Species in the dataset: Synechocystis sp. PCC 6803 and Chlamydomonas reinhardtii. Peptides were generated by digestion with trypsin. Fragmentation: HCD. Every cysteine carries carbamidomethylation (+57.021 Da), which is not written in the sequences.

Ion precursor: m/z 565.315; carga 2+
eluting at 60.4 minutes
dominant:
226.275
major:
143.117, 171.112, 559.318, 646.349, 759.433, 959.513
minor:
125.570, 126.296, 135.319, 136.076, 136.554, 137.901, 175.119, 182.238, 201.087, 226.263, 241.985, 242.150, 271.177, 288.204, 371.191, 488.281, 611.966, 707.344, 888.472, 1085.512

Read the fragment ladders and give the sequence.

Precursor record: m/z 565.315 | charge 2+ | neutral mass 1128.615 Da.

y series, C-terminal residue first, counted from water plus a proton (19.018):
y1 175.119: +156.101 = R
y2 288.204: +113.085 = L/I
y4 488.281: +200.077 = a gap that may be A + E (this step gives no order)
y5 559.318: +71.037 = A
y6 646.349: +87.031 = S
y7 759.433: +113.084 = L/I
y8 888.472: +129.039 = E
y9 959.513: +71.041 = A
Spacing between the final y ion and MH+: 170.11 = a gap that may be A + V, or G + L/I (this step gives no order)

b series | from N-terminus | start H+ (1.007):
b2 171.112: +170.105 = a gap that may be A + V, or G + L/I (this step gives no order)
b3 242.150: +71.038 = A
b4 371.191: +129.041 = E

Result: <gap 170.105>AELSA<gap 200.077>LR, incomplete where a mass is shown. Each L may be isoleucine.

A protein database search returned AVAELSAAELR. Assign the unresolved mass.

The gap of 170.105 is AV, calculated 170.106.
The gap of 200.077 is AE, calculated 200.080.
The whole peptide comes to 1128.614 Da, against 1128.615 measured.

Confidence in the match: 99%
Annotation: 143.117 is a2 | 171.112 is b2 | 175.119 is y1 | 201.087 is int. AE | 242.150 is b3 | 271.177 is y2-17 | 288.204 is y2 | 371.191 is b4 | 488.281 is y4 | 559.318 is y5 | 646.349 is y6 | 759.433 is y7 | 888.472 is y8 | 959.513 is y9